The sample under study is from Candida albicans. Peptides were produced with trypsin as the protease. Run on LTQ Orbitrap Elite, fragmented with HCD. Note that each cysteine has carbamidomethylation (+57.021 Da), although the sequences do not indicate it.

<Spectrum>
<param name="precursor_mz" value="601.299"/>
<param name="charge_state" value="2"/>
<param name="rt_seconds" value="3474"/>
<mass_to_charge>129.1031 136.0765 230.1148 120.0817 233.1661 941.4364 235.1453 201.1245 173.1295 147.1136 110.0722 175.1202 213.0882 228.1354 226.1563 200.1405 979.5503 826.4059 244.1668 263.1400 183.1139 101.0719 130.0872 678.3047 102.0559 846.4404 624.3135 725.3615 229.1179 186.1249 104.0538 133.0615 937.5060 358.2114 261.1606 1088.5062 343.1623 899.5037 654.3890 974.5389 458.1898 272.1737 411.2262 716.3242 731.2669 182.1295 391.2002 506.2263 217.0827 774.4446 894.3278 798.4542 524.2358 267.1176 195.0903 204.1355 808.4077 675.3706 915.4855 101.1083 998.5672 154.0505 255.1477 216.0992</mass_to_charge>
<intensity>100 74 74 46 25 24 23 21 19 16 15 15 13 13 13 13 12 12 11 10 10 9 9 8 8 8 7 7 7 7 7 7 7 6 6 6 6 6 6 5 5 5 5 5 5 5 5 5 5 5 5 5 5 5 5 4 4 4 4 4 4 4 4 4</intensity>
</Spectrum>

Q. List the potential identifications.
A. LFDTTYNTAR
Match confidence: 99%

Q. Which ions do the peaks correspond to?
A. {"y1": 175.1202, "y5": 624.3135, "y6": 725.3615, "y7": 826.4059, "y8": 941.4364, "y9": 1088.5062, "b2": 261.1606, "a2": 233.1661, "imm F": 120.0817, "imm Y": 136.0765}

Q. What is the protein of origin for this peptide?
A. Uricase (CAALFM_C200180CA, Q5ACV3), residues 209 to 218.

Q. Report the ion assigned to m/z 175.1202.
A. That's y1 at m/z 175.1202, in other words the last residue (R), charge 1+.